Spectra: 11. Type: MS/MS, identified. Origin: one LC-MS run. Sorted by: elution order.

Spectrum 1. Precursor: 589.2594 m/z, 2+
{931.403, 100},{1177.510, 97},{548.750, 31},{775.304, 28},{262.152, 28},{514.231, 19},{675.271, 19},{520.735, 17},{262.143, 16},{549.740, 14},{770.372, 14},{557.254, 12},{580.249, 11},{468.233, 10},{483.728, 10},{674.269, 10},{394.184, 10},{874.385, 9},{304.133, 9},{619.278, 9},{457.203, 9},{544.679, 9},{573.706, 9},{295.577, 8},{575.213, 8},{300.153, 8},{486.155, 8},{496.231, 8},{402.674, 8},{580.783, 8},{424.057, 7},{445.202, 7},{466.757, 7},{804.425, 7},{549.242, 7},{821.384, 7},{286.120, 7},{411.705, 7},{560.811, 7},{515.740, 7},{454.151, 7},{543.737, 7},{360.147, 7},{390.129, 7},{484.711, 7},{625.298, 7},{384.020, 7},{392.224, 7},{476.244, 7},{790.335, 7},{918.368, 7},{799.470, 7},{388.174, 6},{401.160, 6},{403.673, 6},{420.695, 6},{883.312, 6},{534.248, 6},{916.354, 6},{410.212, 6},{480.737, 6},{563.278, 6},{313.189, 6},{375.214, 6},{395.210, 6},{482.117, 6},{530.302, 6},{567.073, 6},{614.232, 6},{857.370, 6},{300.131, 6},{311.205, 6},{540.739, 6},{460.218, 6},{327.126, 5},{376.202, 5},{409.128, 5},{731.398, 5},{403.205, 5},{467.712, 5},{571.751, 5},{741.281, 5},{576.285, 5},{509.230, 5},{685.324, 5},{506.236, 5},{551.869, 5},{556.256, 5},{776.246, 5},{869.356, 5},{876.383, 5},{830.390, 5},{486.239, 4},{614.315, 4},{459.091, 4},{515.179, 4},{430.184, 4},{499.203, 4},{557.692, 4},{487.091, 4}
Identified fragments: y2 262.15, y4 514.23, y5 674.27, y6 775.30, y7 874.39, y8 931.40, y9²⁺ 515.74, b3 304.13, b4 403.21, b8 916.35, y3-NH3 360.15, y4-H2O 496.23, y7-NH3 857.37, y8-H2O²⁺ 457.20, b3-H2O 286.12, b5-H2O 486.24, parent-H2O²⁺ 580.25, parent 1177.51
Peptide call: M(+15.99)VGVTC(+57.02)HDSR [very high, 99%]
Modifications: oxidation on M1 and carbamidomethylation on C6; Mass error: +2.3 ppm; Bond coverage: 7 of 9; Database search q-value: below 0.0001; Protein: Thiamine-phosphate synthase (thiE, A0A0H3CD41); Organism: Caulobacter vibrioides

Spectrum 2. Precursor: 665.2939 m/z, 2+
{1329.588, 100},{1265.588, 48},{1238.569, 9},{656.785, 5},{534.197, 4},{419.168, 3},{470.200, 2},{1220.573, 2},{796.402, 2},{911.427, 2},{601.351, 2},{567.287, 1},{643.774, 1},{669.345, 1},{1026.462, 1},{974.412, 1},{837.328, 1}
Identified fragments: y5 567.29, y7 796.40, y8 911.43, y9 1026.46, b3 419.17, b4 534.20, b4-CH4SO 470.20, parent-NH3²⁺ 656.79, parent 1329.59
Peptide call: M(+15.99)RDDQTGFSTR [high, 90%]
Modifications: oxidation on M1; Mass error: -3.5 ppm; Bond coverage: 4 of 10; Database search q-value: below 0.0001; Protein: L-methionine gamma-lyase (CCNA_03271, A0A0H3CCV9); Organism: Caulobacter vibrioides

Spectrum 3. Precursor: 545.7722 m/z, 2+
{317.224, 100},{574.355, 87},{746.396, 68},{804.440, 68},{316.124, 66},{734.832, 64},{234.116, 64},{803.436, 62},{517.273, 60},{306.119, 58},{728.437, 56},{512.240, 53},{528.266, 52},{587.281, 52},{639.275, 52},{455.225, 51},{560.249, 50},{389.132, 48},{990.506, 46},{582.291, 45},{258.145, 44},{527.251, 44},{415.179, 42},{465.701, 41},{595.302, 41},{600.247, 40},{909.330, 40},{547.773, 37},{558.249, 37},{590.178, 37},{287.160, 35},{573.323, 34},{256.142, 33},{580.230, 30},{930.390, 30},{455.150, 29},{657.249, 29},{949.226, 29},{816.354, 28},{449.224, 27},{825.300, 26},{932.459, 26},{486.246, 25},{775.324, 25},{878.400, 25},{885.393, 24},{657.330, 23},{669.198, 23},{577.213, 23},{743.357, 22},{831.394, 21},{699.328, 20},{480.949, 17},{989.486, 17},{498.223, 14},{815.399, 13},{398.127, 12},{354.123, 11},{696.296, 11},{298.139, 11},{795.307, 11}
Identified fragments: y3 317.22, y6 574.36, y8 746.40, y9 803.44, y10 932.46, y11 989.49, y11-H2O²⁺ 486.25, b8-H2O 657.25
Peptide call: TGEGGDSAVAVK [very high, 99%]
Modifications: none; Mass error: -0.3 ppm; Bond coverage: 6 of 11; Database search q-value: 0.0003; Protein: Uncharacterized protein (CCNA_02852, A0A0H3CA54); Organism: Caulobacter vibrioides

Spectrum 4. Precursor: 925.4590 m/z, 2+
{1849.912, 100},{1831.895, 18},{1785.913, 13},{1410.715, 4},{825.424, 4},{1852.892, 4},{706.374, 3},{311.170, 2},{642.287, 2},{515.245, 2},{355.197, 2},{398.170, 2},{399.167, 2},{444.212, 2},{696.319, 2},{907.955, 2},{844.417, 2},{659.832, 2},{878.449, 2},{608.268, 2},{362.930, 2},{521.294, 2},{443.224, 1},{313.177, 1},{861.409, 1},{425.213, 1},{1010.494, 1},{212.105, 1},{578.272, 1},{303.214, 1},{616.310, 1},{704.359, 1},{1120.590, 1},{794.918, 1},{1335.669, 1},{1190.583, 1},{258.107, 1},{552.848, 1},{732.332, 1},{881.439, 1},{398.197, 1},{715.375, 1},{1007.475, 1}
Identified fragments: y2 303.21, y4 521.29, y6 706.37, y8 878.45, y9 1007.48, y10 1120.59, y12 1335.67, y16²⁺ 825.42, b3 258.11, b5 444.21, b6 515.25, y8-NH3 861.41, y11-NH3 1190.58, y12-NH3²⁺ 659.83, parent 1849.91
Peptide call: EAGVSAQSLETAANAM(+15.99)RK [high, 90%]
Modifications: oxidation on M16; Mass error: +1.9 ppm; Bond coverage: 10 of 17; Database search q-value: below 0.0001; Protein: Chaperone protein ClpB (clpB, Q9A9T4); Organism: Caulobacter vibrioides

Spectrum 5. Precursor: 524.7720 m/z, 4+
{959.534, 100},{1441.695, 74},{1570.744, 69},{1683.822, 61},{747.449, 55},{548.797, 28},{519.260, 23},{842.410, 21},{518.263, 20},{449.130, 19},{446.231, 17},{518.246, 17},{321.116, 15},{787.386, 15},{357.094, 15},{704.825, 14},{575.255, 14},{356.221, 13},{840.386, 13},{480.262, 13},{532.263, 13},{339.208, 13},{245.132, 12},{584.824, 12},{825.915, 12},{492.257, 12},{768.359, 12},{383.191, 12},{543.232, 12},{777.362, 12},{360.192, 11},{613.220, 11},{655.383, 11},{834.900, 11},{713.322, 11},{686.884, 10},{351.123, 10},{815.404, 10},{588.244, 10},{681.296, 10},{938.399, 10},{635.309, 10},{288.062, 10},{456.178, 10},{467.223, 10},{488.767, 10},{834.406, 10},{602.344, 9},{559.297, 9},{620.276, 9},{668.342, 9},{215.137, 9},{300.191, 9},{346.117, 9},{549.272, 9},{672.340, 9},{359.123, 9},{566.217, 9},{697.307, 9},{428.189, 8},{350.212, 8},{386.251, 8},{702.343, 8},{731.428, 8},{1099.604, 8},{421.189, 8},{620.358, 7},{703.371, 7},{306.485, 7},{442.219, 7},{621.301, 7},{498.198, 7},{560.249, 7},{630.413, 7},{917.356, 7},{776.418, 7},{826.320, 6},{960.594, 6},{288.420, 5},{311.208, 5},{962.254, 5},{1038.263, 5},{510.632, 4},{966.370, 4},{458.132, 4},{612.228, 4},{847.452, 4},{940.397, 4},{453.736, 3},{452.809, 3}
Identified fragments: y6 747.45, y8 959.53, y8²⁺ 480.26, y9²⁺ 548.80, y12 1441.70, y13 1570.74, y14 1683.82, y14²⁺ 842.41, b14²⁺ 834.90, y13-NH3²⁺ 777.36, internal NC(+57.02)A 346.12
Peptide call: AEVIIENC(+57.02)AHPDYRPALK [high, 90%]
Modifications: carbamidomethylation on C8; Mass error: +3.3 ppm; Bond coverage: 7 of 17; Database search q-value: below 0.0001; Protein: Succinyl-CoA:coenzyme A transferase (CCNA_03840, A0A0H3CG62); Organism: Caulobacter vibrioides

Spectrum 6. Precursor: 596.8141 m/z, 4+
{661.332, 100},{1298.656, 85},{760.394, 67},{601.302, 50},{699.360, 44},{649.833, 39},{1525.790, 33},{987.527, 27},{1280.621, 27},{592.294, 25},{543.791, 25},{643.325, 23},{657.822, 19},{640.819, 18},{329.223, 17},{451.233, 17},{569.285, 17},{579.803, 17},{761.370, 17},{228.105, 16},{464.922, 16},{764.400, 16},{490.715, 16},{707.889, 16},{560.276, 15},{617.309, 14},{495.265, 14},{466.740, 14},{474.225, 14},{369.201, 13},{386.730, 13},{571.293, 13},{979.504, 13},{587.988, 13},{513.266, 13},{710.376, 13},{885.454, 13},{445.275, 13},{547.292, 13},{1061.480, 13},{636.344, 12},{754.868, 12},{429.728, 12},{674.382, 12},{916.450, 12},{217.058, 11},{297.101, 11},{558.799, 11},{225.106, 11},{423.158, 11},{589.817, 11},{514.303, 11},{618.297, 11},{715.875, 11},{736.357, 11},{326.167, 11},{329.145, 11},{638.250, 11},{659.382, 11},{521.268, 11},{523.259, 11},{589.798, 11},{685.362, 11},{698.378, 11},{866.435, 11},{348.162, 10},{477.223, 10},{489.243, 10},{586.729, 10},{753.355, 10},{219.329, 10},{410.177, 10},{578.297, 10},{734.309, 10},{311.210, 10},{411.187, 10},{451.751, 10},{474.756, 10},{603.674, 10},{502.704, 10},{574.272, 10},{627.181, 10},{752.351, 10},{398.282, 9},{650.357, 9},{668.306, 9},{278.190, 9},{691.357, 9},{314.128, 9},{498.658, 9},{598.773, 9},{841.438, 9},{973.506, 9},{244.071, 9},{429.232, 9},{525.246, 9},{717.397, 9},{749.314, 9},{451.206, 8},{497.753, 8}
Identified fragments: y4 489.24, y5 560.28, y6 661.33, y7 760.39, y9 987.53, y13²⁺ 698.38, b3 398.28, b7²⁺ 451.75, b8²⁺ 495.27, b9²⁺ 543.79, b10²⁺ 601.30, b11 1298.66, b11²⁺ 649.83, b12²⁺ 699.36, b13 1525.79, y6-H2O 643.33, y8-H2O 841.44, b7-NH3 885.45, b10-H2O²⁺ 592.29, b11-H2O 1280.62, b11-H2O²⁺ 640.82, b13-NH3²⁺ 754.87, internal AEQ 329.15
Peptide call: IKRNEFNSPDPVQVVTAEQGR [very high, 99%]
Modifications: none; Mass error: +1.2 ppm; Bond coverage: 12 of 20; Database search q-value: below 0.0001; Protein: TonB-dependent outer membrane receptor (CCNA_01155, A0A0H3C8S1); Organism: Caulobacter vibrioides

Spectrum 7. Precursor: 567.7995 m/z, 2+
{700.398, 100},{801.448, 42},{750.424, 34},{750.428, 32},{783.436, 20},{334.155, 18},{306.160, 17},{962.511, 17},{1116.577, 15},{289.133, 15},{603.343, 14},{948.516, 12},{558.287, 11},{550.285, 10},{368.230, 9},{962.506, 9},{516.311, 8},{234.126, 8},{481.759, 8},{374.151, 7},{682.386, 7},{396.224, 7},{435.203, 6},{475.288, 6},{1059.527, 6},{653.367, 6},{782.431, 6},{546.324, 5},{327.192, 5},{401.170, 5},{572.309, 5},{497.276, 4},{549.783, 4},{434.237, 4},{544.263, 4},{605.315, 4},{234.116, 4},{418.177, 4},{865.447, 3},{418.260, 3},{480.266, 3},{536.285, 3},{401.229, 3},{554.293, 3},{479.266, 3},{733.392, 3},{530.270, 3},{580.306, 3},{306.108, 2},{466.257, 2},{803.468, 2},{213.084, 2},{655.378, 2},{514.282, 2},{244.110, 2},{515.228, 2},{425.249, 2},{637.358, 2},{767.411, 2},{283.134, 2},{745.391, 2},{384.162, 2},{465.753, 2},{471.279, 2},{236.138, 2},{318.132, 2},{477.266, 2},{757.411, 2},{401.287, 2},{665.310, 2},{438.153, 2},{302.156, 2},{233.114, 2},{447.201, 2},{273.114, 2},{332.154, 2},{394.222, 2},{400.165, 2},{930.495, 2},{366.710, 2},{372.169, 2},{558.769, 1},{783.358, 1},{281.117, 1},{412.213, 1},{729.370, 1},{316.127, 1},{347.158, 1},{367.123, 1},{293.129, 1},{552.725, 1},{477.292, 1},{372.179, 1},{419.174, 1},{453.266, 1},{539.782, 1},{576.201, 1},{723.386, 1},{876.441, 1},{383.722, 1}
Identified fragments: y5 475.29, y6 546.32, y7 603.34, y8 700.40, y9 801.45, y9²⁺ 401.23, y10 948.52, b2 334.16, b3 435.20, y8-H2O 682.39, y9-H2O 783.44, y10-H2O 930.50, y10-H2O²⁺ 465.75, a2 306.16, internal PGAGL 396.22
Peptide call: WFTPGAGLTGK [very high, 99%]
Modifications: none; Mass error: -2.2 ppm; Bond coverage: 6 of 10; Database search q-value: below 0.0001; Protein: Glutamine-dependent NAD(+) synthetase (nadE, A0A0H3CE54); Organism: Caulobacter vibrioides

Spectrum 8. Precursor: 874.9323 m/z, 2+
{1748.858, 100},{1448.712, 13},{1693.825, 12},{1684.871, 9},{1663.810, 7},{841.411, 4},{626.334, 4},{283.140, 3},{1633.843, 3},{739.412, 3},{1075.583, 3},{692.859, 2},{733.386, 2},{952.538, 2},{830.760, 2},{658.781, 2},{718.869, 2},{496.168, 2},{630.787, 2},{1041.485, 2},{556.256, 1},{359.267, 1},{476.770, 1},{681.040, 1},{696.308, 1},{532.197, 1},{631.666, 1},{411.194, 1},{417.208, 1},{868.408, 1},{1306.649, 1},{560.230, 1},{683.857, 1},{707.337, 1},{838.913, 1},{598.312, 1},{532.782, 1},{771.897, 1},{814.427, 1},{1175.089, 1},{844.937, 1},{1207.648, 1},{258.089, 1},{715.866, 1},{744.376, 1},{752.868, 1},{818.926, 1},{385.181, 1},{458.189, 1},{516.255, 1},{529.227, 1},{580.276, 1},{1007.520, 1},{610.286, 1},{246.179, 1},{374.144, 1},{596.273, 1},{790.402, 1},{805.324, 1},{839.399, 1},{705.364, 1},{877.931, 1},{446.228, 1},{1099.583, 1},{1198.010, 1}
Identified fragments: y2 246.18, y3 359.27, y7 733.39, y10 1075.58, y13 1448.71, y15 1633.84, y13-H2O²⁺ 715.87, b3-H2O 283.14, b6-CH4SO 610.29, b12-NH3²⁺ 658.78, parent 1748.86
Peptide call: DGKPM(+15.99)ETIQDMAGLVK [high, 90%]
Modifications: oxidation on M5; Mass error: +0.9 ppm; Bond coverage: 6 of 15; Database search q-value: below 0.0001; Protein: NADH-quinone oxidoreductase subunit N (nuoN, A0A0H3CAW8); Organism: Caulobacter vibrioides

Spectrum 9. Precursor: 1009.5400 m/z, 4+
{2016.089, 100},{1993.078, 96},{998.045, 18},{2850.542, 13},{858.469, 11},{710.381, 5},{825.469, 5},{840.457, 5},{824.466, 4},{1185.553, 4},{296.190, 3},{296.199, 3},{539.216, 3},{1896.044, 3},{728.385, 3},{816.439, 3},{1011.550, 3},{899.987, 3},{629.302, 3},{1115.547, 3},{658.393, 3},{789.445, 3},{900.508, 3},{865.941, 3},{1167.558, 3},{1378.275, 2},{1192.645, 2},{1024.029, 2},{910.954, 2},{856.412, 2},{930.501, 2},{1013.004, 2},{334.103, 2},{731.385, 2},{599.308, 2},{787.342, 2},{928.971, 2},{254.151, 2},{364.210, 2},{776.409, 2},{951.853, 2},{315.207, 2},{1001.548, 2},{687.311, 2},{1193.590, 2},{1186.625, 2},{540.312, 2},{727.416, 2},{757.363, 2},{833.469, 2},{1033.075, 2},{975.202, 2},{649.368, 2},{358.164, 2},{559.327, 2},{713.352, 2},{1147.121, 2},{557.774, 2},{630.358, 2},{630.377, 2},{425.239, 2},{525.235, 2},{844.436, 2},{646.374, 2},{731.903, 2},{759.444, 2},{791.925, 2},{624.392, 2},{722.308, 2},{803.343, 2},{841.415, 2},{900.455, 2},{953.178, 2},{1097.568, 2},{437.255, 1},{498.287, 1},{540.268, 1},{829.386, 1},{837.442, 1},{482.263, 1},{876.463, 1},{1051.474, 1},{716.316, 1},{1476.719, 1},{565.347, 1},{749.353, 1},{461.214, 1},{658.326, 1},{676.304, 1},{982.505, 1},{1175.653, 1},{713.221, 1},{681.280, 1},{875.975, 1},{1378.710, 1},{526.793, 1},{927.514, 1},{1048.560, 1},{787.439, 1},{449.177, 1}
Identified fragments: y3 315.21, y5 540.31, y8 837.44, y14²⁺ 731.90, y18²⁺ 899.99, y19 1896.04, y20 1993.08, y29 2850.54, b6 629.30, b7 728.39, b11 1185.55, b14 1476.72, y10-H2O 1048.56, y21-NH3²⁺ 1024.03, b7-H2O 710.38, b11-H2O 1167.56, internal PVV 296.20, internal EVE 358.16, internal PVVE 425.24, internal PPPAPV 559.33
Peptide call: AVEVETVEQEAPPPAPVVEAPPPAPAPVAETKPAEPQAPK [high, 90%]
Modifications: none; Mass error: +10.4 ppm; Bond coverage: 11 of 39; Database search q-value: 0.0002; Protein: Uncharacterized protein (CCNA_03900, A0A0H3IA83); Organism: Caulobacter vibrioides

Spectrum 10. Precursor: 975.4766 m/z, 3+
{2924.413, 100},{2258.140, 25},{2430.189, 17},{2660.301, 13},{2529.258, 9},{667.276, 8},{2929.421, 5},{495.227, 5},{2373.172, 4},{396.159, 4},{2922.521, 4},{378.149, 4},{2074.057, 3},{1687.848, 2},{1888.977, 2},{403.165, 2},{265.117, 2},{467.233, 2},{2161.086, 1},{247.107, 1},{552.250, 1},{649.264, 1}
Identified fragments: y17 1888.98, y19 2074.06, y20 2161.09, y21 2258.14, y22 2373.17, y23 2430.19, y24 2529.26, y25 2660.30, b2 265.12, b3 396.16, b4 495.23, b5 552.25, b6 667.28, b2-H2O 247.11, b3-H2O 378.15, b6-H2O 649.26, a4 467.23, parent 2924.41, internal MVGD 403.17
Peptide call: YTMVGDPSGQVTNNFEIMRPGVGLADR [high, 90%]
Modifications: none; Mass error: +4.2 ppm; Bond coverage: 8 of 26; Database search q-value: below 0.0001; Protein: Alkyl hydroperoxide reductase C (CCNA_03012, A0A0H3CDP2); Organism: Caulobacter vibrioides

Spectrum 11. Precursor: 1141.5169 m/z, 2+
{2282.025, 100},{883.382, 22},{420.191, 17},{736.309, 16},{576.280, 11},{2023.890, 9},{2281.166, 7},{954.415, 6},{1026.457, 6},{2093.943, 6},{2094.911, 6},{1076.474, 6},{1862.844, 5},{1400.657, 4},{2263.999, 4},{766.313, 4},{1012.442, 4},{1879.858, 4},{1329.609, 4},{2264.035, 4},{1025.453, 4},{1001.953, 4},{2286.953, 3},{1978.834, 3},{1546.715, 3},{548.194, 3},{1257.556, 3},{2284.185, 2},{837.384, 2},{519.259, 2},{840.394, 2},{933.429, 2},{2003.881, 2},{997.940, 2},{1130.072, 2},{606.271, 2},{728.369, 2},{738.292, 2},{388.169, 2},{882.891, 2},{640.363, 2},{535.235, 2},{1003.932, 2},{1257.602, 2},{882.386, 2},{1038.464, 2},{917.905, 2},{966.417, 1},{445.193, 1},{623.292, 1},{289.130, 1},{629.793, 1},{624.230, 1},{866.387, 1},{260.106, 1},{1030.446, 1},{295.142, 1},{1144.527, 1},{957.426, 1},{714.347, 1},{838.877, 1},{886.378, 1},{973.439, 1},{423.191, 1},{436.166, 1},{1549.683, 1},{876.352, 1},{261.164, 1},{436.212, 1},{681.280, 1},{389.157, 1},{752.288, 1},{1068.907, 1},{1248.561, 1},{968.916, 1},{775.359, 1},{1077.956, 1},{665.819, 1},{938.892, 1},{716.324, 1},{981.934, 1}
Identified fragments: y4 420.19, y5 519.26, y6 576.28, y7 736.31, y8 883.38, y9 954.42, y10 1025.45, b7 728.37, b12 1257.56, b15 1546.72, b17²⁺ 882.39, b18 1862.84, b20-H2O²⁺ 1038.46, parent 2282.03, internal AFC(+57.02)G 436.17, b17²⁺+i 882.89
Peptide call: VGLSAYHDEGDIAAFC(+57.02)GVC(+57.02)AGL [high, 90%]
Modifications: carbamidomethylation on C16 and carbamidomethylation on C19; Mass error: +2.1 ppm; Bond coverage: 8 of 21; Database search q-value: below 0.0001; Protein: Cysteine desulfhydrase/selenocysteine lyase (CCNA_02979, A0A0H3CDL2); Organism: Caulobacter vibrioides

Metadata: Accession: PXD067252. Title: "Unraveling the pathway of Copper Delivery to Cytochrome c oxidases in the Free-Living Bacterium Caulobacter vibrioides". Source organism: Caulobacter vibrioides NA1000. The study examines how Caulobacter vibrioides delivers copper to its aa3-type and cbb3-type cytochrome c oxidases, including the roles of the FixI ATPase, the PccA chaperone, CtaG and the outer membrane receptor TccA. Label-free proteomics compared whole-cell proteomes of wild type and Cu-trafficking or oxidase mutants, and of cells grown aerobically or microaerobically in PYE medium. Experimental condition: strain: NA1000; material: whole cells. The proteins underwent trypsin digestion. Instrument for these spectra: timsTOF Pro.